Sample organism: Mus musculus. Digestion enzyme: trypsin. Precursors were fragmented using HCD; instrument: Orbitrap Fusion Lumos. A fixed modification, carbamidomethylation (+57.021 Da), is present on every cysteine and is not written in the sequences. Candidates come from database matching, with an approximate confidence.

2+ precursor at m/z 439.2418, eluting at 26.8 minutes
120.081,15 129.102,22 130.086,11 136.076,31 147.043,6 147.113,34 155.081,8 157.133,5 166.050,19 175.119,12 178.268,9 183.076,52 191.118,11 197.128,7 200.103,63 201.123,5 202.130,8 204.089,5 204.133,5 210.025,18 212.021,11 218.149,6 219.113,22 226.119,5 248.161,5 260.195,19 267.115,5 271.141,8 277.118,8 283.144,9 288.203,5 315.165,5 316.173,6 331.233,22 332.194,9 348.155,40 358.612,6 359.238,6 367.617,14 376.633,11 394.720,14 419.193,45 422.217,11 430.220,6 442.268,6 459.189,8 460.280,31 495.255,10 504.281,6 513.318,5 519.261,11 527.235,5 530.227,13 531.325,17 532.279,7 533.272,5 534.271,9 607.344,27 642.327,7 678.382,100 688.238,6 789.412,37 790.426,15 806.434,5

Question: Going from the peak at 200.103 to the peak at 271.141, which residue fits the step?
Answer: The distance between the peaks is 71.038, which fits the residue mass of alanine (A), 71.037.

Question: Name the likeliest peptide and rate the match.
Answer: AQAFEAIK, high, 99%

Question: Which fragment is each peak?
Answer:
120.081	imm F
129.102	y(1)-18
130.086	y(1)-17
147.113	y(1)
183.076	b(2)-17
191.118	internal AF-28
200.103	b(2)
219.113	internal AF
260.195	y(2)
271.141	b(3)
277.118	internal FE
331.233	y(3)
348.155	internal AFE
394.720	y(7)-18^2
419.193	internal AFEA
442.268	y(4)-18
460.280	y(4)
530.227	b(5)-17
607.344	y(5)
678.382	y(6)
789.412	y(7)-17
806.434	y(7)

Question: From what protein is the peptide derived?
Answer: Large ribosomal subunit protein mL63 (Mrpl57, Q9CQF8), residues 68 to 75.

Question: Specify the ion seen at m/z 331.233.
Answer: Peak m/z 331.233 -> y(3): the last 3 residues (AIK), charge 1+.

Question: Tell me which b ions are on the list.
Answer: b2 and b3.

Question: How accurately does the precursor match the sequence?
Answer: Theoretical m/z = 439.2425, thus error = -1.7 ppm.